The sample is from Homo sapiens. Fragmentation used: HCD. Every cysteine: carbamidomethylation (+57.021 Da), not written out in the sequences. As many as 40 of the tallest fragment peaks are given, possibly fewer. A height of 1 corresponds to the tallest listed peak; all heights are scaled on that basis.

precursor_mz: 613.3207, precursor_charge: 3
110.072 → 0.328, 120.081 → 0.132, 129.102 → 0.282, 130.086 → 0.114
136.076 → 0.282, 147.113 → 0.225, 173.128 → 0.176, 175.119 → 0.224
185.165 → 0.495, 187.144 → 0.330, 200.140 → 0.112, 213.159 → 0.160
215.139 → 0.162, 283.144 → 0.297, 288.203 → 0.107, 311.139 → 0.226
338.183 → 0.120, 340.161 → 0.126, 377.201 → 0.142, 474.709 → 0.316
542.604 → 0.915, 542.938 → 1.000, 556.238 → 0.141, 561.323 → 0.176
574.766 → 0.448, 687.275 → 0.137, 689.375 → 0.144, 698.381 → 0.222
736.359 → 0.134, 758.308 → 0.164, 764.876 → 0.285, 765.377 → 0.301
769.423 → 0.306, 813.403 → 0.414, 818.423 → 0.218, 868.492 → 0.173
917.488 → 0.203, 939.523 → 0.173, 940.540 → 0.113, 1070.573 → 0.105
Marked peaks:
- imm(H), 110.07
- y1-H2O, 129.10
- y1-NH3, 130.09
- y1, 147.11
- a2, 185.17
- b2, 213.16
- int(PGGGA), 340.16
- y3, 377.20
- y17+++, 542.60
- y17+++ M+1, 542.94
- y5, 561.32
- y6, 698.38
- y15++, 736.36
- y16++, 764.88
- y16++ M+1, 765.38
- y7, 769.42
- y17++, 813.40
- y8, 868.49
- y9, 939.52
- y10, 1070.57
Peptide call: LVPGGGASEMAVAHALTEK
Probability: 0.99
Close rivals: none
Modified residues: none; Theoretical neutral mass: 1836.9404 Da; Mass error: -0.1 ppm; Matched intensity: 60%; Measured neutral mass: 1836.940 Da; Residues whose order the peaks leave open: L1-V2, G5-E9, A15-L16, T17-E18